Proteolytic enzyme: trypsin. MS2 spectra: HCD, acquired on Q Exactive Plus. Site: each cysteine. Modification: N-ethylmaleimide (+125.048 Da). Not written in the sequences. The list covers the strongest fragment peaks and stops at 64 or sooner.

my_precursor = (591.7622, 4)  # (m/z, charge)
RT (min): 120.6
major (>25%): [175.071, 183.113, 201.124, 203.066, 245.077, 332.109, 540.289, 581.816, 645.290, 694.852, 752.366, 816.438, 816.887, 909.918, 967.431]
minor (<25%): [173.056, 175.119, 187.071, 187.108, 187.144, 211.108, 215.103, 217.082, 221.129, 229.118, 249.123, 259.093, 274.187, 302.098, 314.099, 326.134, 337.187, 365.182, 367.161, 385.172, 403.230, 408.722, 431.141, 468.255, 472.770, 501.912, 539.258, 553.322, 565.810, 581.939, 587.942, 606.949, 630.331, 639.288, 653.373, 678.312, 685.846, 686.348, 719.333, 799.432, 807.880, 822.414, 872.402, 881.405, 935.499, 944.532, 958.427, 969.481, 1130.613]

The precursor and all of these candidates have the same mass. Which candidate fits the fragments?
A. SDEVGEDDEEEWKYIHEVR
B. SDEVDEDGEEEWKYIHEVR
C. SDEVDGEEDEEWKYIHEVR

Option: C; peptide: SDEVDGEEDEEWKYIHEVR. b and y ions matched in the spectrum: 19 for A, 20 for B and 25 for C.

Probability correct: 99%
Annotated peaks: 175.119 (y1); 274.187 (y2); 403.230 (y3); 540.289 (y4); 653.373 (y5); 816.438 (y6); 408.722 (y6^2); 944.532 (y7); 472.770 (y7^2); 1130.613 (y8); 565.810 (y8^2); 630.331 (y9^2); 694.852 (y10^2); 752.366 (y11^2); 501.912 (y11^3); 816.887 (y12^2); 881.405 (y13^2); 587.942 (y13^3); 909.918 (y14^2); 606.949 (y14^3); 967.431 (y15^2); 645.290 (y15^3); 678.312 (y16^3); 203.066 (b2); 332.109 (b3); 685.846 (y10-18^2); 807.880 (y12-18^2); 872.402 (y13-18^2); 958.427 (y15-18^2); 314.099 (b3-18); 175.071 (a2); 173.056 (internal DG); 187.071 (internal GE); 187.108 (internal VD-28); 201.124 (internal EV-28); 211.108 (internal EV-18); 215.103 (internal VD); 217.082 (internal DE-28); 229.118 (internal EV); 245.077 (internal DE); 259.093 (internal EE); 302.098 (internal DGE); 431.141 (internal DGEE)